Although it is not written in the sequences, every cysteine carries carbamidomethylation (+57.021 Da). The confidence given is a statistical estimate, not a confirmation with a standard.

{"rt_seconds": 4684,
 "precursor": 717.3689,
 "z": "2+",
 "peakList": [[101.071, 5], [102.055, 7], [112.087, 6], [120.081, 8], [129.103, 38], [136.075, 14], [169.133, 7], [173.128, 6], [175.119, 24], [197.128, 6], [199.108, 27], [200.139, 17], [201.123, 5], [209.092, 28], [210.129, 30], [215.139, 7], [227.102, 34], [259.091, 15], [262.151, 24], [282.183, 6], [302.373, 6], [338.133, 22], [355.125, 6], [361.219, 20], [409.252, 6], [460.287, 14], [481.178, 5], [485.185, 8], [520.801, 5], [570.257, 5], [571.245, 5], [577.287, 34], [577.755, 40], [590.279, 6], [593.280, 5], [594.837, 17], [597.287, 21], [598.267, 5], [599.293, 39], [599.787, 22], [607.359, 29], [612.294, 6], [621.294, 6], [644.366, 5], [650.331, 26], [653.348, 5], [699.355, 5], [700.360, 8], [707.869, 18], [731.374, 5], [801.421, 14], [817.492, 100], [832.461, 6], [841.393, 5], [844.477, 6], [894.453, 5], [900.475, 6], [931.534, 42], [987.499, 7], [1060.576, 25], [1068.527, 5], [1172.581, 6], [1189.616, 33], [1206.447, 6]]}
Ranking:
- [Acetyl]-TTEENPIFVVSR, secure, 99%
Formula: C63H100N16O22; Error: +2.4 ppm; Share of listed intensity explained: 39%; Bond coverage: 9 of 11; From protein: Serine/threonine-protein kinase TBK1 (TBK1, Q9UHD2); Observed mass: 1432.723 Da; Residues the ladder does not order: T1-T2, P6-I7
Ions assigned: {"Imm-E": 102.06, "Imm-R-NH3": 112.09, "Imm-F": 120.08, "y1": 175.12, "b2-H2O": 227.10, "y2": 262.15, "y3": 361.22, "y7 2+": 409.25, "y4": 460.29, "b4-H2O": 485.19, "y5": 607.36, "y7": 817.49, "y8": 931.53, "y9": 1060.58, "b10": 1172.58, "y10": 1189.62}

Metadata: Source organism: Homo sapiens. Experimental condition: material: cultured breast cancer cells. Digested with trypsin. Method used for fragmentation: HCD.